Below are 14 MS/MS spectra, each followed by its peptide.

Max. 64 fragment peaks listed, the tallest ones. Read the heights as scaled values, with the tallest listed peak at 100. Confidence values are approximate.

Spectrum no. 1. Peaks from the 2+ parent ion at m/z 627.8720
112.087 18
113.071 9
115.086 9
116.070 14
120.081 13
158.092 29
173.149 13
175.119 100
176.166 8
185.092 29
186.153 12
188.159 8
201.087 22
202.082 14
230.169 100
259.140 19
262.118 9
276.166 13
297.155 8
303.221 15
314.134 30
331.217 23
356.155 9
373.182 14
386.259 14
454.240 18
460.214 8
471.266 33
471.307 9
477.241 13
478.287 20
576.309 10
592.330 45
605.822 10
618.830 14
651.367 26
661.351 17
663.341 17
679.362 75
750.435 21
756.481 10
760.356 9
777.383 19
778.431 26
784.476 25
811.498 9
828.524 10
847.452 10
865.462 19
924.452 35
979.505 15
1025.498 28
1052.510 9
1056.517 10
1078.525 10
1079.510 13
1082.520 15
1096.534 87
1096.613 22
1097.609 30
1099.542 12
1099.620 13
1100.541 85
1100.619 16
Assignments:
112.087 → Imm-R-NH3
158.092 → y1-NH3
175.119 → y1
185.092 → b2
230.169 → intact tag
297.155 → int. PAQ
314.134 → b3
454.240 → y4-NH3
471.266 → y4
471.307 → y6++
756.481 → a5
784.476 → b5
811.498 → y5-NH3
828.524 → y5
Call: [+42.0106]-AAEIK[+229.1629]PAQR (prob. 99%)
Elemental formula: C52[13C]4H96N15[15N]O16
Bond coverage: 5 of 8

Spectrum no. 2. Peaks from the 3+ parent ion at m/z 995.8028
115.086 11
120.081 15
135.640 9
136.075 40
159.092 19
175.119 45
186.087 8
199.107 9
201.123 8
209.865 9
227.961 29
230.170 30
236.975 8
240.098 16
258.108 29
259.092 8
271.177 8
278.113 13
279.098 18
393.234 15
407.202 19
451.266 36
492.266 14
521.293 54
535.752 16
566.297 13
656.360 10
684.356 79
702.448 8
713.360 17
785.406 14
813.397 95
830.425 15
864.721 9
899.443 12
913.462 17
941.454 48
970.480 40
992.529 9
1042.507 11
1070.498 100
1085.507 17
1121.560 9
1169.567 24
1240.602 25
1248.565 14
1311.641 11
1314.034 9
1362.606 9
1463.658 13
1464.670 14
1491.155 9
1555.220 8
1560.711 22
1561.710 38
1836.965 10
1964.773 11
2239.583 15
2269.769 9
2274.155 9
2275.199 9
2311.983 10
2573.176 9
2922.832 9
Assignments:
120.081 → Imm-F
136.075 → Imm-Y
159.092 → Imm-W
175.119 → y1
186.087 → int. AN
199.107 → int. PT
230.170 → intact tag
240.098 → int. EQ-H2O
258.108 → int. EQ
271.177 → y2-NH3
278.113 → int. NY
279.098 → int. YD
393.234 → b1
451.266 → y3
521.293 → b2
566.297 → y4
656.360 → a3
684.356 → b3
713.360 → y5
785.406 → a4
813.397 → b4
899.443 → y6
913.462 → a5
941.454 → b5
970.480 → y7
1042.507 → a6
1070.498 → b6
1085.507 → y8
1169.567 → b7
1240.602 → b8
1248.565 → y9
1311.641 → b9
1362.606 → y10
1463.658 → y11
1464.670 → y11 M+1
1560.711 → y12
1561.710 → y12 M+1
Call: [+229.1629]-YQYEQEVAANPTNYDAWFDYLR (prob. 99%)
Elemental formula: C135[13C]4H190N31[15N]O42
Bond coverage: 20 of 21

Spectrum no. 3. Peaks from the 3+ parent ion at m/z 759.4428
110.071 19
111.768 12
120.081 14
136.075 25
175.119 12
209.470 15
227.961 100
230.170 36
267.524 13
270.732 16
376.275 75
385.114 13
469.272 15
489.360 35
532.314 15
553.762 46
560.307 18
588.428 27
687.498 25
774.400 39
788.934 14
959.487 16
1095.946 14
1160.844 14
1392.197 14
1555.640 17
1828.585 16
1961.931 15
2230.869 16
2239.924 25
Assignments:
230.170 → intact tag
376.275 → y1
489.360 → y2
532.314 → a3
560.307 → b3
588.428 → y3
687.498 → y4
774.400 → b5
959.487 → b7
Call: [+229.1629]-GC[+57.0215]IVDANM[+15.9949]SVLALVVLK[+229.1629] (prob. 90%)
Elemental formula: C95[13C]8H180N22[15N]2O28S2
Bond coverage: 7 of 16

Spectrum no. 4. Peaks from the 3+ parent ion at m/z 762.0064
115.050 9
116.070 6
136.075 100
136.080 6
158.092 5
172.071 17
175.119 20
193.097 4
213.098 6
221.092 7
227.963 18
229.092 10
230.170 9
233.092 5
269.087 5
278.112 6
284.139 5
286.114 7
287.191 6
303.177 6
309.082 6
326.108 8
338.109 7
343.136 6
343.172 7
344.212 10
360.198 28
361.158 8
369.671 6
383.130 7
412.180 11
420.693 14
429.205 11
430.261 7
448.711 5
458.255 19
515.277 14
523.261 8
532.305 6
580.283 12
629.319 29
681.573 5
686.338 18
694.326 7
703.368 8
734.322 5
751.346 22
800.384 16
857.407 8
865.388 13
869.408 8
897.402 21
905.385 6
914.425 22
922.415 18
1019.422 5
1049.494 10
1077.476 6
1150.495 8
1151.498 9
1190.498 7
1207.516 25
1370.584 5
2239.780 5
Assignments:
115.050 → int. GG
136.075 → Imm-Y
158.092 → y1-NH3
172.071 → int. GN
175.119 → y1
193.097 → int. GY-CO
221.092 → int. GY
229.092 → int. GNG
230.170 → intact tag
278.112 → int. GGY
286.114 → int. NGN
287.191 → b1
303.177 → y2
343.136 → int. GNGN
343.172 → y3-NH3
344.212 → b2
360.198 → y3
430.261 → a3
458.255 → b3
515.277 → b4
523.261 → y4
580.283 → y5
629.319 → b5
686.338 → b6
694.326 → y6
734.322 → y7-NH3
751.346 → y7
800.384 → b7
857.407 → b8
865.388 → y8
897.402 → b9-NH3
905.385 → y9-NH3
914.425 → b9
922.415 → y9
1019.422 → y10-NH3
1150.495 → y12
1151.498 → y12 M+1
1190.498 → y13-NH3
1207.516 → y13
1370.584 → y14
Call: [+229.1629]-GGNGNGNGGYGGGNGNGNGYGQR (prob. 99%)
Elemental formula: C87[13C]4H135N34[15N]O35
Bond coverage: 20 of 22

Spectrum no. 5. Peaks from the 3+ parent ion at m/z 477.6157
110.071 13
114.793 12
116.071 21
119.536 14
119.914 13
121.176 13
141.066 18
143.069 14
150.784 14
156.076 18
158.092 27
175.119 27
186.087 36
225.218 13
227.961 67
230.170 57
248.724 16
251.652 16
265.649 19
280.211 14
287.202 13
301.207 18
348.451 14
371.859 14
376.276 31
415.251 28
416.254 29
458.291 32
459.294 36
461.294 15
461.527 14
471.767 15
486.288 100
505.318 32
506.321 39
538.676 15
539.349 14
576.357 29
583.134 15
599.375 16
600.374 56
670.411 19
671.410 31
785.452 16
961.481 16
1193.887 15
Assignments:
230.170 → intact tag
301.207 → b1
376.276 → y1
415.251 → b2
458.291 → a3
486.288 → b3
505.318 → y2
576.357 → y3
599.375 → b4
670.411 → b5
Call: [+229.1629]-ANAIANAAEK[+229.1629] (prob. 99%)
Elemental formula: C56[13C]8H109N15[15N]2O19
Bond coverage: 8 of 9

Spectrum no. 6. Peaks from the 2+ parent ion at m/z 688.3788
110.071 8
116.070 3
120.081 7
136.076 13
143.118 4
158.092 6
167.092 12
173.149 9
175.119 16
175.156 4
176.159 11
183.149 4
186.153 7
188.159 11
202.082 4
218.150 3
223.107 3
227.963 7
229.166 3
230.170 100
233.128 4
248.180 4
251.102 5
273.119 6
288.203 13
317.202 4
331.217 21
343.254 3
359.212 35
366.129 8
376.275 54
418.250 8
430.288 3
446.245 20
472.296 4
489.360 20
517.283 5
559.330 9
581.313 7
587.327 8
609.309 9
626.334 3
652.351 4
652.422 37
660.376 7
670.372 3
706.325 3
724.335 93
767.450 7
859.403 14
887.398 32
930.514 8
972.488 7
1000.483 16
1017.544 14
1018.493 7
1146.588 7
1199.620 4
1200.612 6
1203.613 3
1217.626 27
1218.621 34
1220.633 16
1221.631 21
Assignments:
136.076 → Imm-Y
223.107 → int. SY-CO
230.170 → intact tag
251.102 → int. SY
331.217 → a1
359.212 → b1
366.129 → int. SYD
376.275 → y1
418.250 → a2
446.245 → b2
489.360 → y2
581.313 → a3
609.309 → b3
652.422 → y3
706.325 → b4-H2O
724.335 → b4
767.450 → y4
859.403 → a5
887.398 → b5
930.514 → y5
972.488 → a6
1000.483 → b6
1017.544 → y6
Call: [+229.1629]-ESYDYLK[+229.1629] (prob. 99%)
Elemental formula: C58[13C]8H100N10[15N]2O19
Bond coverage: 6 of 6

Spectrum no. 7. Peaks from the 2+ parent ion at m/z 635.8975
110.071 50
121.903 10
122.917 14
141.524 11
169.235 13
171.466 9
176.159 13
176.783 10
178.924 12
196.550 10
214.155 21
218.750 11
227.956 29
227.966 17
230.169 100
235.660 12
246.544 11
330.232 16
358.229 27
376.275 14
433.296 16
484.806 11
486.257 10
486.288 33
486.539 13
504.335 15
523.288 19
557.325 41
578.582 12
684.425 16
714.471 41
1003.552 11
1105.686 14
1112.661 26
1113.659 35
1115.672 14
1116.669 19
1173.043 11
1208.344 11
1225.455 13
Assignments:
230.169 → intact tag
330.232 → a1
358.229 → b1
376.275 → y1
433.296 → y2
486.288 → b3
504.335 → y3
557.325 → b4
714.471 → y5
Call: [+229.1629]-QGAAPIAGK[+229.1629] (prob. 99%)
Elemental formula: C51[13C]8H101N13[15N]2O15
Bond coverage: 6 of 8

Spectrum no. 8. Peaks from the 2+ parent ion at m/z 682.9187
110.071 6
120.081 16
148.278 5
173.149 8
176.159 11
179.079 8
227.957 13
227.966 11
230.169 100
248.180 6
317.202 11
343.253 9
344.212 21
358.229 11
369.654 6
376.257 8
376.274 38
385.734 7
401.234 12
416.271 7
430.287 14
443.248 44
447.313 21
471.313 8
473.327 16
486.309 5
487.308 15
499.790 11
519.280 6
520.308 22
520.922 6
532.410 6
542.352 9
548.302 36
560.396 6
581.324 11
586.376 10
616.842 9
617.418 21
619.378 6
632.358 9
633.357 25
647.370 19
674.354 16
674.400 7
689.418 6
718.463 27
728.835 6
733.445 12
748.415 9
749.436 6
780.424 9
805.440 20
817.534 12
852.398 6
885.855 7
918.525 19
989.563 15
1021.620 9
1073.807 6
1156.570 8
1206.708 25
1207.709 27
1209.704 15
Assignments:
120.081 → Imm-F
230.169 → intact tag
344.212 → b1
376.274 → y1
401.234 → b2
430.287 → y2-NH3
447.313 → y2
520.308 → a3
548.302 → b3
560.396 → y3
617.418 → y4
619.378 → a4
647.370 → b4
674.400 → parent-NH3++
718.463 → y5
748.415 → b5
805.440 → b6
817.534 → y6
918.525 → b7
989.563 → b8
1021.620 → y8
Call: [+229.1629]-NGFVTGIAK[+229.1629] (prob. 99%)
Elemental formula: C57[13C]8H107N13[15N]2O16
Bond coverage: 8 of 8

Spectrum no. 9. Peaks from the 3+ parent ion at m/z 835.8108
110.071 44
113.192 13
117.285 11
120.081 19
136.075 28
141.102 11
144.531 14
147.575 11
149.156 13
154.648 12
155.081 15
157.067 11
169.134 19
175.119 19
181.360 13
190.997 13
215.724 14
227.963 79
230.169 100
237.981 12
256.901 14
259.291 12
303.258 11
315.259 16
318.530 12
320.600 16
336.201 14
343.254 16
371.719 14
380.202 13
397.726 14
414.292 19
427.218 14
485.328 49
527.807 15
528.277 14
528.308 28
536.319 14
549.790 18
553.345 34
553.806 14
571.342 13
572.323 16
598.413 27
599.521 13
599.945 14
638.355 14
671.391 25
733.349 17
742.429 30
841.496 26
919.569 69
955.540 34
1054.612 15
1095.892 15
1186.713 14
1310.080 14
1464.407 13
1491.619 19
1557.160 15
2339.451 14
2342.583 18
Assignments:
175.119 → y1
230.169 → intact tag
536.319 → y5-NH3
553.345 → y5
572.323 → b3
671.391 → b4
742.429 → b5
841.496 → b6
919.569 → y9
955.540 → b7
1054.612 → b8
Call: [+229.1629]-DVQVAVNVAM[+15.9949]AATAPVVAPPALR (prob. 90%)
Elemental formula: C108[13C]4H190N29[15N]O32S
Bond coverage: 9 of 22

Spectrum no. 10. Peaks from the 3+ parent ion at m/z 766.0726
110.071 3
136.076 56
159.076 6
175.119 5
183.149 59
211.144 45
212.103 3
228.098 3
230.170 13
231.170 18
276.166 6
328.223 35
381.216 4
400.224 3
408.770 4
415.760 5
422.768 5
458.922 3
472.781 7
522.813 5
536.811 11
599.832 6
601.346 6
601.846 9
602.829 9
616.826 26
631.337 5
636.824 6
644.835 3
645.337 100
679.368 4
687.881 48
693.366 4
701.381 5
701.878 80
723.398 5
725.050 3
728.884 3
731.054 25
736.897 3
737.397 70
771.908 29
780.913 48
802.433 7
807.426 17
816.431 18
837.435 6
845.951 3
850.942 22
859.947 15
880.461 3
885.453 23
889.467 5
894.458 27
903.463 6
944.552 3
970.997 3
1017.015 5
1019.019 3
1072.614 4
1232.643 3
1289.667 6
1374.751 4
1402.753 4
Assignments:
136.076 → Imm-Y
159.076 → int. AS
183.149 → int. PL-CO
211.144 → int. PL
230.170 → intact tag
231.170 → y2
328.223 → y3
415.760 → b3++
472.781 → b4++
536.811 → b5++
601.346 → int. K[+229.1629]EN
616.826 → b6++
636.824 → b7-NH3++
645.337 → b7++
693.366 → b8-NH3++
701.878 → b8++
728.884 → b9-NH3++
737.397 → b9++
771.908 → b10-H2O++
780.913 → b10++
807.426 → b11-H2O++
816.431 → b11++
850.942 → b12-H2O++
859.947 → b12++
894.458 → y9
903.463 → b13++
944.552 → b4
1072.614 → b5
1232.643 → b6
1289.667 → b7
1374.751 → a8
1402.753 → b8
Call: [+229.1629]-NK[+229.1629]ENQC[+57.0215]GIASASSYPLV (prob. 99%)
Elemental formula: C93[13C]8H164N24[15N]2O32S
Bond coverage: 13 of 16

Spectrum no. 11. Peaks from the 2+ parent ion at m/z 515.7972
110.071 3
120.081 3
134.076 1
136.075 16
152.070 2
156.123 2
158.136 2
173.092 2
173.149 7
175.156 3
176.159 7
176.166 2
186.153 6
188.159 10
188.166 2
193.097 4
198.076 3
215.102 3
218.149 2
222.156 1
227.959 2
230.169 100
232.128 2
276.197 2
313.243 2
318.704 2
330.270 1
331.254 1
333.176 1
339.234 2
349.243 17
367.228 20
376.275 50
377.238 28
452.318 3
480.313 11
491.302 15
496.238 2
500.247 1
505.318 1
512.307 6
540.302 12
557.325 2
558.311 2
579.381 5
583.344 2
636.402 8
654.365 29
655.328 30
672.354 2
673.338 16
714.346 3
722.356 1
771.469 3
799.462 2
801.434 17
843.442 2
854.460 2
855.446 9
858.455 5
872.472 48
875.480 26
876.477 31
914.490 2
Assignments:
110.071 → Imm-H
136.075 → Imm-Y
215.102 → y2-NH3
230.169 → intact tag
232.128 → y2
318.704 → b4++
339.234 → a1
367.228 → b1
452.318 → a2
480.313 → b2
579.381 → b3
636.402 → b4
771.469 → a5
799.462 → b5
Call: [+229.1629]-HIVGYNV (prob. 90%)
Elemental formula: C45[13C]4H76N11[15N]O12
Bond coverage: 5 of 6

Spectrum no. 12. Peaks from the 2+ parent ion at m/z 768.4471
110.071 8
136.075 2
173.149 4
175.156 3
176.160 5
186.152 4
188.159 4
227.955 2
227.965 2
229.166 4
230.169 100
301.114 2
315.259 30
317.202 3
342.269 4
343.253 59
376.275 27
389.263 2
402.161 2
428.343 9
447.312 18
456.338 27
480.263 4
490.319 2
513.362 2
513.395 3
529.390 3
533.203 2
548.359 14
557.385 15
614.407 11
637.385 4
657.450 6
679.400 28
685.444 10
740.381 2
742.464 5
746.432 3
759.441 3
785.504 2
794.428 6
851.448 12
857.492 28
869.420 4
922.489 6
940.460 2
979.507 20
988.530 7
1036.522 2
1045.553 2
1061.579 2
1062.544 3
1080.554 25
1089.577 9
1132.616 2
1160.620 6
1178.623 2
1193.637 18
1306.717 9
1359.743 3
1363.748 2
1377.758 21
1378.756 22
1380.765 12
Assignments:
230.169 → intact tag
301.114 → int. GAGD
315.259 → a1
343.253 → b1
376.275 → y1
428.343 → a2
447.312 → y2
456.338 → b2
529.390 → a3
548.359 → y3
557.385 → b3
614.407 → b4
657.450 → a5
679.400 → y4
685.444 → b5
742.464 → b6
759.441 → parent-H2O++
794.428 → y5
851.448 → y6
857.492 → b7
922.489 → y7
979.507 → y8
988.530 → b8
1061.579 → a9
1062.544 → y9-H2O
1080.554 → y9
1089.577 → b9
1132.616 → a10
1160.620 → b10
1193.637 → y10
Call: [+229.1629]-LITGAGDMTAK[+229.1629] (prob. 99%)
Elemental formula: C61[13C]8H120N14[15N]2O20S
Bond coverage: 10 of 10

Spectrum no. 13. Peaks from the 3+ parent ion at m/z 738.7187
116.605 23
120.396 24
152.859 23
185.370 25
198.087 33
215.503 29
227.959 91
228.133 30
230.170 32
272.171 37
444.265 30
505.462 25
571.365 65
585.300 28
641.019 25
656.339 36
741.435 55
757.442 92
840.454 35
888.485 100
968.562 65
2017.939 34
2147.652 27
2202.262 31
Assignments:
230.170 → intact tag
272.171 → y2
571.365 → b3
585.300 → y5
656.339 → y6
757.442 → b4
840.454 → y8
888.485 → b5
Call: [+229.1629]-LVEWMQSAEAALAPSEPR (prob. 90%)
Elemental formula: C95[13C]4H157N24[15N]O30S
Bond coverage: 7 of 17

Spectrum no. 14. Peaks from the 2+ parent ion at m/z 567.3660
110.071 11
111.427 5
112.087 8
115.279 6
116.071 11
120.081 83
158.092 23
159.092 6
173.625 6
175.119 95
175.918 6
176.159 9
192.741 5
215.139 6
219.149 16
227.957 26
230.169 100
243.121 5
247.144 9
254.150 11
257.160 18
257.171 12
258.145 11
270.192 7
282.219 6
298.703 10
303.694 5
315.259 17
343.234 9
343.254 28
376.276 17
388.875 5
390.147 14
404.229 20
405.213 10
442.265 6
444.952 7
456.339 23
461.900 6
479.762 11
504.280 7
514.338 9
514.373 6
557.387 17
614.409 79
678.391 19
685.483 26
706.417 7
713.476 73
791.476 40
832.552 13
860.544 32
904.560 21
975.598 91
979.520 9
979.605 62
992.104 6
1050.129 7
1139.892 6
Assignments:
112.087 → Imm-R-NH3
120.081 → Imm-F
158.092 → y1-NH3
175.119 → y1
215.139 → int. IT
219.149 → int. VF-CO
230.169 → intact tag
247.144 → int. VF
257.160 → y2-NH3
258.145 → int. TGV
315.259 → a1
343.254 → b1
404.229 → y3-NH3
405.213 → int. TGVF
456.339 → b2
557.387 → b3
614.409 → b4
678.391 → y6
685.483 → a5
713.476 → b5
791.476 → y7
832.552 → a6
860.544 → b6
Call: [+229.1629]-LITGVFVR (prob. 99%)
Elemental formula: C51[13C]4H93N12[15N]O12
Bond coverage: 7 of 7

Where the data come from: The sample originates from Drosophila melanogaster. 18-24 h embryos lysed in NP40 buffer; anti-HA magnetic bead IP; methanol/chloroform precipitation, trypsin digestion, TMT10plex labelling, pooled; MudPIT (C18/SCX) nanoLC-MS/MS with data-dependent HCD on Orbitrap. Conditions of this sample: material: embryos; time: 18-24 h after egg laying; extract: anti-HA immunoprecipitation; mixed conditions: BRWD3-HA IP and Oregon-R control IP, 3 replicates each. Digestion protease: trypsin. Data were collected with HCD fragmentation on Orbitrap Fusion.